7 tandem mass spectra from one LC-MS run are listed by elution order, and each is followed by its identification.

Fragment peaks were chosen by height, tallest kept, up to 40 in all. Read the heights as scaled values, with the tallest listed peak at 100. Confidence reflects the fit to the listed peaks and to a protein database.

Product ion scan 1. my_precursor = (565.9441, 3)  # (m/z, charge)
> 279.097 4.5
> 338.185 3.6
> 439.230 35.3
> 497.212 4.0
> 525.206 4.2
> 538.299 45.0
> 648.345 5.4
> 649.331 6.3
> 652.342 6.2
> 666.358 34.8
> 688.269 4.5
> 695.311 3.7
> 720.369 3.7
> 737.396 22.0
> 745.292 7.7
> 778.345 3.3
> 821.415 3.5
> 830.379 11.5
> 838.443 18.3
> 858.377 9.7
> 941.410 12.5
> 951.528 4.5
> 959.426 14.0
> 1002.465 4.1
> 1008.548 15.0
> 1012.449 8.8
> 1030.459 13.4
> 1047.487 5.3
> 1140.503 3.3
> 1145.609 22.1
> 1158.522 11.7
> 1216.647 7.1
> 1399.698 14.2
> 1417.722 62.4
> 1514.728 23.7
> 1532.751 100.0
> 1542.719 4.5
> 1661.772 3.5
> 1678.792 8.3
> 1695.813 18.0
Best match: YDNSAHGLTAQVTYR
Confidence: near certain
Calculated mass: 1694.8012 Da
Explained intensity: 91%
Order not shown by the fragments: Y14-R15
Fragment annotation:
| m/z | ion |
|---|---|
| 338.185 | y2 |
| 439.230 | y3 |
| 538.299 | y4 |
| 666.358 | y5 |
| 737.396 | y6 |
| 838.443 | y7 |
| 951.528 | y8 |
| 1008.548 | y9 |
| 1145.609 | y10 |
| 1216.647 | y11 |
| 652.342 | y12^2+ |
| 1417.722 | y13 |
| 1532.751 | y14 |
| 279.097 | b2 |
| 688.269 | b6 |
| 745.292 | b7 |
| 858.377 | b8 |
| 959.426 | b9 |
| 1030.459 | b10 |
| 1158.522 | b11 |
| 648.345 | y5-H2O |
| 649.331 | y5-NH3 |
| 720.369 | y6-NH3 |
| 821.415 | y7-NH3 |
| 1514.728 | y14-H2O |
| 941.410 | b9-H2O |
| 1012.449 | b10-H2O |
| 1140.503 | b11-H2O |
| 830.379 | a8 |
| 1002.465 | a10 |
| 1695.813 | p |

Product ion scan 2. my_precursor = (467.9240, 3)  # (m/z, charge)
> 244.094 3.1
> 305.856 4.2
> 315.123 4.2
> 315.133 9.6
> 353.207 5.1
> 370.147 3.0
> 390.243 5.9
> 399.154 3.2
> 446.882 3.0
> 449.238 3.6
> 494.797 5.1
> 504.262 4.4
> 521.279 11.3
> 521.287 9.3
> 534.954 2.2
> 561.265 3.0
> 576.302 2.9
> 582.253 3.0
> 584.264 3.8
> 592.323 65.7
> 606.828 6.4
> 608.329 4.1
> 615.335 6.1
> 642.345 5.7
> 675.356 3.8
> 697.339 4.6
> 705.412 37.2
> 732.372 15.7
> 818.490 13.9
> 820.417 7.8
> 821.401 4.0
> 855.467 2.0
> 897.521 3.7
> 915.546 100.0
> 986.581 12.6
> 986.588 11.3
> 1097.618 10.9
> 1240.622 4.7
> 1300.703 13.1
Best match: TANEAPLLAMSKR
Confidence: near certain
Calculated mass: 1400.7446 Da
Explained intensity: 73%
Order not shown by the fragments: N3-E4, S11-R13
Fragment annotation:
| m/z | ion |
|---|---|
| 390.243 | y3 |
| 521.287 | y4 |
| 592.323 | y5 |
| 705.412 | y6 |
| 353.207 | y6^2+ |
| 818.490 | y7 |
| 915.546 | y8 |
| 986.581 | y9 |
| 615.335 | y11^2+ |
| 1300.703 | y12 |
| 584.264 | b6 |
| 504.262 | y4-NH3 |
| 897.521 | y8-H2O |
| 1097.618 | y10-H2O |
| 606.828 | y11-NH3^2+ |
| 642.345 | y12-NH3^2+ |
| 399.154 | b4-NH3 |
| 244.094 | int NE |

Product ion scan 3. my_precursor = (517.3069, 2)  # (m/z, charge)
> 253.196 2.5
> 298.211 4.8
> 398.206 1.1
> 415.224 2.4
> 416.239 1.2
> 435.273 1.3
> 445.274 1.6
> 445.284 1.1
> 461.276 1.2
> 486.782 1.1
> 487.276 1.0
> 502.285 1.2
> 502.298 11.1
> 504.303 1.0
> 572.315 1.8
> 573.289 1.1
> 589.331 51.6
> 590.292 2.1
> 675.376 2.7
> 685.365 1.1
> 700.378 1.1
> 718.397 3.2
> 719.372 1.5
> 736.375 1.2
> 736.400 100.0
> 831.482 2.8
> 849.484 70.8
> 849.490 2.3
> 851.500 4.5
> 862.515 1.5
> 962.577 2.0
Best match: ALLFSGQGLK
Confidence: near certain
Calculated mass: 1032.5968 Da
Explained intensity: 90%
Order not shown by the fragments: Q7-K10
Fragment annotation:
| m/z | ion |
|---|---|
| 445.274 | y4 |
| 502.298 | y5 |
| 736.400 | y7 |
| 849.484 | y8 |
| 962.577 | y9 |
| 298.211 | b3 |
| 445.284 | b4 |
| 589.331 | b6 |
| 572.315 | y6-NH3 |
| 718.397 | y7-H2O |
| 719.372 | y7-NH3 |
| 831.482 | y8-H2O |
| 416.239 | y8-H2O^2+ |
| 700.378 | b7-NH3 |
| 461.276 | int LLFS |

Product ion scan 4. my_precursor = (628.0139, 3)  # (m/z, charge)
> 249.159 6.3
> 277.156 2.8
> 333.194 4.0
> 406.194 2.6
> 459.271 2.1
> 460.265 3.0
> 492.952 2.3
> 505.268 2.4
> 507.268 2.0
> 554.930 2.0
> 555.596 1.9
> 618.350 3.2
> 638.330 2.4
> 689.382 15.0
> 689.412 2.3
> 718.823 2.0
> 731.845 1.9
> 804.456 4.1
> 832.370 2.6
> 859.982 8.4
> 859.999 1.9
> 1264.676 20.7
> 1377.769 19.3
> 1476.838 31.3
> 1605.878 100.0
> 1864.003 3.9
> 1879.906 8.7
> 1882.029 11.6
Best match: YLEVLANRPPPEGLWK
Confidence: very likely
Calculated mass: 1881.0149 Da
Explained intensity: 85%
Order not shown by the fragments: N7-L14, W15-K16
Fragment annotation:
| m/z | ion |
|---|---|
| 333.194 | y2 |
| 1264.676 | y11 |
| 1377.769 | y12 |
| 1476.838 | y13 |
| 492.952 | y13^3+ |
| 1605.878 | y14 |
| 859.982 | y15^2+ |
| 277.156 | b2 |
| 406.194 | b3 |
| 505.268 | b4 |
| 618.350 | b5 |
| 689.382 | b6 |
| 249.159 | a2 |
| 1882.029 | p |

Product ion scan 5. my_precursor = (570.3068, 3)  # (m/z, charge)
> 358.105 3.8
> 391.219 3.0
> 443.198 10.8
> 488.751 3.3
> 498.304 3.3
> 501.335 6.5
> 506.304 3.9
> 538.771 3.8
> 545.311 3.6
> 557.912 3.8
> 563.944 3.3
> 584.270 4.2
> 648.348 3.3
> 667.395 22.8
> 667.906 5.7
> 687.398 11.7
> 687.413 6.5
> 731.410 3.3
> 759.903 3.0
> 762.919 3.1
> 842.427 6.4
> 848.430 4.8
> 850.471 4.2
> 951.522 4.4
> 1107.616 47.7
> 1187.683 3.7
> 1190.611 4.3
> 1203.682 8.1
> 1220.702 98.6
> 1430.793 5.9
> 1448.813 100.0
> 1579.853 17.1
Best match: EMDILRTYGEQLLK
Confidence: near certain
Calculated mass: 1707.8866 Da
Explained intensity: 82%
Order not shown by the fragments: G9-E10, Q11-K14
Fragment annotation:
| m/z | ion |
|---|---|
| 501.335 | y4 |
| 687.398 | y6 |
| 850.471 | y7 |
| 951.522 | y8 |
| 1107.616 | y9 |
| 1220.702 | y10 |
| 667.395 | y11^2+ |
| 1448.813 | y12 |
| 1579.853 | y13 |
| 545.311 | y9-H2O^2+ |
| 1203.682 | y10-NH3 |
| 1430.793 | y12-H2O |
| 358.105 | b3-H2O |
| 584.270 | b5-H2O |
| 498.304 | int DILR |

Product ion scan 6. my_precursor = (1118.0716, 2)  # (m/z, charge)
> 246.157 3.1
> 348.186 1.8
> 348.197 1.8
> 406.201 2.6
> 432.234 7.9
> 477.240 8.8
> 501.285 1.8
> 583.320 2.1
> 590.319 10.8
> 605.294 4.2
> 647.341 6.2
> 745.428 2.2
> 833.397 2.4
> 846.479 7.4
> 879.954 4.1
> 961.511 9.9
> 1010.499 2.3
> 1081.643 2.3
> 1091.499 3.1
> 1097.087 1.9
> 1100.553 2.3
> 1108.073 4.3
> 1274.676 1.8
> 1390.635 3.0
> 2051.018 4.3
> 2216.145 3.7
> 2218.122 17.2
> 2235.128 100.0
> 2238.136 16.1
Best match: IAEYLGADQEALDTSLLWAR
Confidence: near certain
Calculated mass: 2234.1219 Da
Explained intensity: 72%
Order not shown by the fragments: I1-A2, E3-Y4, A7-D8, E10-L12, S15-L17, A19-R20
Fragment annotation:
| m/z | ion |
|---|---|
| 246.157 | y2 |
| 432.234 | y3 |
| 745.428 | y6 |
| 846.479 | y7 |
| 961.511 | y8 |
| 1274.676 | y11 |
| 879.954 | y16^2+ |
| 2051.018 | y18 |
| 477.240 | b4 |
| 590.319 | b5 |
| 647.341 | b6 |
| 833.397 | b8 |
| 2235.128 | p |
| 406.201 | int EYL |

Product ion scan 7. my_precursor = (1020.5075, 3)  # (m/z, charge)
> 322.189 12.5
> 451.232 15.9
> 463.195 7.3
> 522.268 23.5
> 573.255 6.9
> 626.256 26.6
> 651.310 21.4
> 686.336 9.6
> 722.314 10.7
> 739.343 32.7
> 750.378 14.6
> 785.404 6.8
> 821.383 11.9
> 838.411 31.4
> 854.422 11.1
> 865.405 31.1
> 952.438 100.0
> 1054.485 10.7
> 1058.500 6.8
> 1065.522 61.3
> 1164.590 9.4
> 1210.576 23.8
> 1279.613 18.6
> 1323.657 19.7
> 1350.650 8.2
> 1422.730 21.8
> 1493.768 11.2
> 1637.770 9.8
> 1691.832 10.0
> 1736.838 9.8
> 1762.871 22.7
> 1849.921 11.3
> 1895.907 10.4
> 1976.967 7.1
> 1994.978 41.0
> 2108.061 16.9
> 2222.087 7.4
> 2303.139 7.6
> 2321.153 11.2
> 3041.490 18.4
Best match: ANYNYIVDTGVIVADTADVLSDVEAEFR
Confidence: near certain
Calculated mass: 3058.4771 Da
Explained intensity: 92%
Order not shown by the fragments: A1-N4, D8-T9, G10-V11, D15-T16, F27-R28
Fragment annotation:
| m/z | ion |
|---|---|
| 322.189 | y2 |
| 451.232 | y3 |
| 522.268 | y4 |
| 651.310 | y5 |
| 750.378 | y6 |
| 865.405 | y7 |
| 952.438 | y8 |
| 1065.522 | y9 |
| 1164.590 | y10 |
| 1279.613 | y11 |
| 1350.650 | y12 |
| 1637.770 | y15 |
| 1736.838 | y16 |
| 1849.921 | y17 |
| 2222.087 | y21 |
| 2321.153 | y22 |
| 463.195 | b4 |
| 626.256 | b5 |
| 739.343 | b6 |
| 838.411 | b7 |
| 1054.485 | b9 |
| 1210.576 | b11 |
| 1323.657 | b12 |
| 1422.730 | b13 |
| 1493.768 | b14 |
| 1895.907 | b18 |
| 1994.978 | b19 |
| 2108.061 | b20 |
| 2303.139 | y22-H2O |
| 722.314 | b6-NH3 |
| 821.383 | b7-NH3 |
| 1691.832 | b16-H2O |
| 1762.871 | b17-H2O |
| 1976.967 | b19-H2O |

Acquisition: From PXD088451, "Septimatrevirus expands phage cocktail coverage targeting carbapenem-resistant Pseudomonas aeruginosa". The protease here was trypsin. Spectrometer: timsTOF HT.